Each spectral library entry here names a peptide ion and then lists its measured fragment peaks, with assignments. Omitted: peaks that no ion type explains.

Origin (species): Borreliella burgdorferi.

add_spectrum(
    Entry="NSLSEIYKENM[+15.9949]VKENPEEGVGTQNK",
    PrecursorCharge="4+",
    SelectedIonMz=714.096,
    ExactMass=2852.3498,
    msms=[(129.102, 100, "y1-H2O"), (130.086, 12, "y1-NH3"), (136.076, 14, "imm(Y)"), (147.113, 25, "y1"), (173.128, 27, "SL-CO internal"), (174.087, 47, "a2"), (199.071, 12, "SE-H2O internal"), (201.123, 11, "SL internal"), (202.082, 37, "b2"), (217.082, 27, "SE internal"), (227.102, 18, "PE internal"), (244.129, 21, "y2-NH3"), (261.156, 29, "y2"), (297.156, 37, "b3-H2O"), (298.139, 12, "b3-NH3"), (312.155, 11, "LSE-H2O internal"), (315.166, 29, "b3"), (330.166, 23, "LSE internal"), (372.188, 17, "y3-NH3"), (389.213, 11, "y3"), (490.261, 15, "y4"), (529.271, 16, "y5-H2O"), (529.759, 21, "y10^2"), (547.283, 76, "y5"), (646.352, 16, "y6"), (703.373, 63, "y7"), (814.403, 20, "y8-H2O"), (832.414, 51, "y8"), (886.411, 14, "y16-H2O^2"), (961.458, 17, "y9"), (1040.496, 14, "y10-H2O"), (1058.509, 54, "y10"), (1172.548, 24, "y11"), (1301.594, 15, "y12")]
)
Estimated probability: 99%

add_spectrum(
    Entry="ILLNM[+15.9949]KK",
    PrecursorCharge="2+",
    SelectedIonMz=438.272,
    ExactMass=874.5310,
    msms=[(84.081, 4, "imm(K-NH3)"), (86.097, 100, "imm(L/I)"), (129.103, 9, "y1-H2O"), (130.087, 4, "y1-NH3"), (147.113, 9, "y1"), (199.181, 59, "a2"), (200.140, 1, "LN-CO internal"), (227.176, 12, "b2"), (228.135, 14, "LN internal"), (276.135, 6, "M[+15.9949]K internal"), (341.219, 3, "LLN internal"), (390.178, 4, "NM[+15.9949]K internal"), (422.241, 15, "y3"), (503.263, 2, "LNM[+15.9949]K internal"), (519.258, 5, "y4-NH3"), (536.284, 17, "y4"), (632.343, 4, "y5-NH3"), (649.368, 46, "y5"), (762.452, 10, "y6")]
)
Estimated probability: 99%

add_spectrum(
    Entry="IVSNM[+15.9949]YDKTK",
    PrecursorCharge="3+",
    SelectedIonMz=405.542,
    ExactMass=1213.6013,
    msms=[(86.097, 95, "imm(L/I)"), (87.055, 5, "imm(N)"), (129.102, 100, "y1-H2O"), (130.086, 22, "y1-NH3"), (136.076, 24, "imm(Y)"), (147.113, 28, "y1"), (159.113, 6, "VS-CO internal"), (185.165, 41, "a2"), (187.108, 6, "VS internal"), (202.083, 14, "SN internal"), (213.160, 10, "b2"), (216.134, 4, "DK-CO internal"), (230.151, 5, "y2-H2O"), (244.130, 8, "DK internal"), (248.161, 12, "y2"), (349.118, 5, "SNM[+15.9949] internal"), (376.256, 15, "y3"), (426.134, 4, "M[+15.9949]YD internal"), (458.215, 4, "y7^2"), (469.733, 11, "y8-CH4SO^2"), (491.283, 10, "y4"), (493.221, 5, "y8-NH3^2"), (501.733, 17, "y8^2"), (519.266, 5, "y9-CH4SO^2"), (551.267, 5, "y9^2"), (654.347, 24, "y5"), (737.386, 13, "y6-CH4SO"), (801.383, 15, "y6"), (851.425, 7, "y7-CH4SO"), (915.428, 6, "y7"), (938.460, 6, "y8-CH4SO"), (1002.458, 9, "y8")]
)
Estimated probability: 99%

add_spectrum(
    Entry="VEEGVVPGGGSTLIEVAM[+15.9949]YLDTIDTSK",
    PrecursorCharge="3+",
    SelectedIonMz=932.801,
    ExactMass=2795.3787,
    msms=[(129.102, 47, "y1-H2O"), (136.075, 42, "imm(Y)"), (147.113, 33, "y1"), (187.071, 21, "EG internal"), (201.124, 30, "a2"), (229.118, 94, "b2"), (234.145, 24, "y2"), (269.125, 44, "PGGG internal"), (286.139, 47, "EGV internal"), (316.114, 31, "EEG internal"), (335.192, 66, "y3"), (356.156, 26, "PGGGS internal"), (358.161, 54, "b3"), (385.208, 39, "EGVV internal"), (397.172, 42, "b4-H2O"), (415.182, 89, "b4"), (450.219, 55, "y4"), (486.255, 84, "a5"), (496.238, 25, "b5-H2O"), (514.250, 100, "b5"), (563.303, 26, "y5"), (613.318, 66, "b6"), (664.352, 54, "y6"), (779.377, 88, "y7"), (892.461, 89, "y8"), (1055.522, 85, "y9"), (1092.538, 21, "y21^2"), (1093.035, 31, "y21^2+i"), (1138.564, 33, "y10-CH4SO"), (1202.561, 46, "y10"), (1209.596, 72, "y11-CH4SO"), (1273.594, 61, "y11"), (1308.659, 30, "y12-CH4SO"), (1372.664, 33, "y12"), (1437.711, 29, "y13-CH4SO"), (1501.707, 39, "y13"), (1502.714, 45, "y13+i"), (1550.779, 24, "y14-CH4SO")]
)
Estimated probability: 99%